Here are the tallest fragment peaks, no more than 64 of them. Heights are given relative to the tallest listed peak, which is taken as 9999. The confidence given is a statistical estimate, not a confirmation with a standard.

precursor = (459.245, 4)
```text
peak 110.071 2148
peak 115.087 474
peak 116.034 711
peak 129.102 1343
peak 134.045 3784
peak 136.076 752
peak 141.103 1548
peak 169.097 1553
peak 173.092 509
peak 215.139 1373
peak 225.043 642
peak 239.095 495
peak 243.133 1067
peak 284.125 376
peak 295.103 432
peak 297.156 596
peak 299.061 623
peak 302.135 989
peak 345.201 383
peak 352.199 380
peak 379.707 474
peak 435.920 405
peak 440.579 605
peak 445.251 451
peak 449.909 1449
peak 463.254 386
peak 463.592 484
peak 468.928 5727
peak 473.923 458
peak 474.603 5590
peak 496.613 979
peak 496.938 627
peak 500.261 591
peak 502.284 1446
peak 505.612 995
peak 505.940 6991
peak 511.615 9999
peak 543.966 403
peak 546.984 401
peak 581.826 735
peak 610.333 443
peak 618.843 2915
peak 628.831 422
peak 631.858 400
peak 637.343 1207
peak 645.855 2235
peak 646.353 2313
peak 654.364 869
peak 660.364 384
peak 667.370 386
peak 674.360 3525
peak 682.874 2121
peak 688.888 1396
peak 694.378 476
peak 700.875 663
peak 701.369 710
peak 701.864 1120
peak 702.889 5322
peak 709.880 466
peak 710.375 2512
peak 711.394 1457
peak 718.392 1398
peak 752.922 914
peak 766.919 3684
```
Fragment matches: y1+ at 134.045, y3+ at 302.135, b2+ at 243.133, b10++ at 618.843, b11++ at 667.370, b11+++ at 445.251, b12++ at 702.889, b12+++ at 468.928, b13++ at 766.919, b13+++ at 511.615, b14+++ at 543.966, y1-H2O+ at 116.034, y3-H2O+ at 284.125, b10-NH3++ at 610.333, b12-NH3++ at 694.378, a2+ at 215.139, int AQP at 297.156
Peptide call: LEERPQRKAQPAQPAD
Chance of being right: 0.90
Other candidates: none in contention
Modified residues: none | Formula: C77H128N26O26 | Theoretical neutral mass: 1832.9493 Da | Share of listed intensity explained: 40% | Backbone bonds with an ion: 7 of 15 | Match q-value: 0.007 | Protein match: Proteasome subunit alpha type-1 (PSMA1, P25786) | Protein positions: 236-251 | Organism: Homo sapiens

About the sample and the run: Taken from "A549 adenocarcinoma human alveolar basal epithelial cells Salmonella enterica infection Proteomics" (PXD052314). The study's record names Escherichia coli and Homo sapiens. Recorded for this sample: strain: A549; material: cells. These are peptides measured without any protease digest. MS instrument: Orbitrap Exploris 480 | fragmentation: HCD.